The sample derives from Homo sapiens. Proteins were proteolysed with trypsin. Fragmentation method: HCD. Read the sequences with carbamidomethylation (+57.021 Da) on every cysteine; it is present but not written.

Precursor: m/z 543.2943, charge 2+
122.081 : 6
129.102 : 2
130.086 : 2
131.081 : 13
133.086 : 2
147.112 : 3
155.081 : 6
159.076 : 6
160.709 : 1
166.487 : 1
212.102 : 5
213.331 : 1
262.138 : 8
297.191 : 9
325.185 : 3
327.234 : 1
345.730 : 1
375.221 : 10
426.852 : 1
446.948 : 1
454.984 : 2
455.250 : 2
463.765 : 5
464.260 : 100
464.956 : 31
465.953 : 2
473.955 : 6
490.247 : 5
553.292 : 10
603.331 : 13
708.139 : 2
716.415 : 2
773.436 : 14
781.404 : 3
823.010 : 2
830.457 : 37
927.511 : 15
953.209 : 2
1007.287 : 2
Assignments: 147.11 is y1 +K, 262.14 is y2 +N[Deamidated], 375.22 is y3 +L, 490.25 is y4 +D, 603.33 is y5 +L, 716.42 is y6 +I, 773.44 is y7 +G, 830.46 is y8 +G, 927.51 is y9 +P, 464.26 is y9²⁺, 159.08 is b2 +SA, 129.10 is y1-H2O, 130.09 is y1-NH3, 455.25 is y9-H2O²⁺, 131.08 is a2, 155.08 is internal PG, 212.10 is internal PGG, 325.19 is internal PGGI, 553.29 is internal PGGILD
Best match: SAPGGILDLN[Deamidated]K
Probability: 0.99
Modified residues: deamidation on N10; Molecular formula: C47H80N12O17; Calculated monoisotopic mass: 1084.5764 Da; Precursor error: -2.2 ppm; Explained intensity: 76%; Species: Homo sapiens; Neutral mass: 1084.574 Da; Residues the ladder does not order: S1-A2